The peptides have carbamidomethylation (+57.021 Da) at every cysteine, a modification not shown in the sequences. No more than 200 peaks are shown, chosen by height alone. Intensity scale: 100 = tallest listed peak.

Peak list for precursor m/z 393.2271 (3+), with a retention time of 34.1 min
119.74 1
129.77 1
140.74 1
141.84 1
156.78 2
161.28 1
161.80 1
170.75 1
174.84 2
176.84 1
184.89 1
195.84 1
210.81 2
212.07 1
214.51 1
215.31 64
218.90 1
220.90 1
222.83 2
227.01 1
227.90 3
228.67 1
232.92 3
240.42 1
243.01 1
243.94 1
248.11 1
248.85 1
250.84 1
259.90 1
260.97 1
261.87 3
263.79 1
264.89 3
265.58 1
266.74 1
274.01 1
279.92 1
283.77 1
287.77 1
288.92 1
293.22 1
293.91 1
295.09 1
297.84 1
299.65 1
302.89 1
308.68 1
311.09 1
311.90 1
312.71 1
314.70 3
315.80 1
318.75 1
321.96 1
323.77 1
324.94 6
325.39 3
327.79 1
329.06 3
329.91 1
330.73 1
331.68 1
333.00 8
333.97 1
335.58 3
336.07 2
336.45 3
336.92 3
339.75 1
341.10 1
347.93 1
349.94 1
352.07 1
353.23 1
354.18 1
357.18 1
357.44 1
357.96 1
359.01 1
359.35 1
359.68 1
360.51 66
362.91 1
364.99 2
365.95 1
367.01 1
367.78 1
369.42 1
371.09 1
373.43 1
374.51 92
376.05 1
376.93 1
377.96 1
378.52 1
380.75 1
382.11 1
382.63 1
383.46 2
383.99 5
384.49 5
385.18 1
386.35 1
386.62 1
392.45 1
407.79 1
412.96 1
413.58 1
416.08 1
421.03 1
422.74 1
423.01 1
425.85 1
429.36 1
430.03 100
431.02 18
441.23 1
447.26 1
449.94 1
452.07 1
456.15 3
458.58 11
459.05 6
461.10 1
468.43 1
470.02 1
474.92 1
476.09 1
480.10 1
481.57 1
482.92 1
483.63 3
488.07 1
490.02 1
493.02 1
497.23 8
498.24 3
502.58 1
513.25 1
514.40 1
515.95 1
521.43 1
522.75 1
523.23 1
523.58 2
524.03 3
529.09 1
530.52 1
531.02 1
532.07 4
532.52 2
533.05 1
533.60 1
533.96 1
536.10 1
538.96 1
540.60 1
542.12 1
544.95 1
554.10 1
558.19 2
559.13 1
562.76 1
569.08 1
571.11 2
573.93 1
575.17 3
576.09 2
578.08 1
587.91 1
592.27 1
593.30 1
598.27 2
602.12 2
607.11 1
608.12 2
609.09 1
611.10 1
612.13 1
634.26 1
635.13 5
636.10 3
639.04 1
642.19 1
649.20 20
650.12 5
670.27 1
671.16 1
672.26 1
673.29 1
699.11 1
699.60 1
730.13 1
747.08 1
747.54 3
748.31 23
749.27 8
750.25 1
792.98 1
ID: ALVHDIVPASR - 99%
Formula: C52H88N16O15 | Monoisotopic mass: 1176.6615 Da | Mass error: -1.7 ppm | Explained intensity: 56% | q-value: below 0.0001
Annotated peaks: 215.31 (y(4)^2+), 333.00 (y(3)), 374.51 (b(7)^2+), 430.03 (y(4)), 431.02 (y(4) 13C), 458.58 (b(9)^2+), 497.23 (y(9)^2+), 649.20 (b(6)), 650.12 (b(6) 13C), 748.31 (b(7)), 749.27 (b(7) 13C)

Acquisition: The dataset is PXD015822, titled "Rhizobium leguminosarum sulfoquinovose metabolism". The sample was sourced from Rhizobium cf. leguminosarum. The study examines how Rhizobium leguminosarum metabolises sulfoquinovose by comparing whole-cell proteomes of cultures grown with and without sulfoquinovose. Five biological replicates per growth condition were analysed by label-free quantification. Sample conditions: material: whole cell lysate; treatment: sulfoquinovose. Digested with trypsin. The peptide ions were fragmented by CID; the mass spectrometer was LTQ Orbitrap Elite. Expect fragment mass errors of up to 0.5 m/z.